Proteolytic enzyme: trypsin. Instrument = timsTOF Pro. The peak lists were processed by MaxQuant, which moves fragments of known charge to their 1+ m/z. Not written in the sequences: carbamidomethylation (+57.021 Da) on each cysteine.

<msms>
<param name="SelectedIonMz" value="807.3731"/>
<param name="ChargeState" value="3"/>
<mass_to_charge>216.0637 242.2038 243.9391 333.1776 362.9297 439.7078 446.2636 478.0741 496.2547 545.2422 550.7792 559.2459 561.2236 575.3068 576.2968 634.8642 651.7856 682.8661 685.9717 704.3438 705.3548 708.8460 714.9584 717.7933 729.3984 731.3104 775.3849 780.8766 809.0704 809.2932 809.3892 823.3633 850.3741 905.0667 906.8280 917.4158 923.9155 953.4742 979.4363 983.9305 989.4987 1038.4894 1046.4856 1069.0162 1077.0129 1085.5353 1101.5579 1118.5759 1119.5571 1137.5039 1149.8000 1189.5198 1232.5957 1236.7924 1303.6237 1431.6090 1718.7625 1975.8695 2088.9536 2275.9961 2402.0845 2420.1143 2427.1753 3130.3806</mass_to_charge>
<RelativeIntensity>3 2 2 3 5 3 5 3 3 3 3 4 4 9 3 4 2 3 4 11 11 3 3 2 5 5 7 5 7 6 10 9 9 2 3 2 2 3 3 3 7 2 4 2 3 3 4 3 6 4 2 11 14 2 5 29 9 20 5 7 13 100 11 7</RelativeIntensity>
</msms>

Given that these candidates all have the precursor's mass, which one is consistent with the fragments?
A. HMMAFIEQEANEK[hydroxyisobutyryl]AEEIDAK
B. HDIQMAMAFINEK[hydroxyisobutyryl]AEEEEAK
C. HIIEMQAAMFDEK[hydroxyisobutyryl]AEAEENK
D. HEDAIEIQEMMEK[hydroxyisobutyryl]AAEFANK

Pick A, HMMAFIEQEANEK[hydroxyisobutyryl]AEEIDAK. b and y ion matches: 15 for A, 1 for B, 1 for C and 2 for D.

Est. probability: 90%
Peaks accounted for: 333.18 y(3) | 446.26 y(4) | 575.31 y(5) | 704.34 y(6) | 775.38 y(7) | 989.50 y(8) | 1118.58 y(9) | 1232.60 y(10) | 1303.62 y(11) | 780.88 y(13)++ | 559.25 b(9)++ | 651.79 b(11)++ | 1431.61 b(12) | 823.36 b(13)++ | 1137.50 b(19)++ | 550.78 y(9)-H2O++ | 850.37 b(14)-NH3++ | 979.44 b(16)-NH3++ | 2420.11 p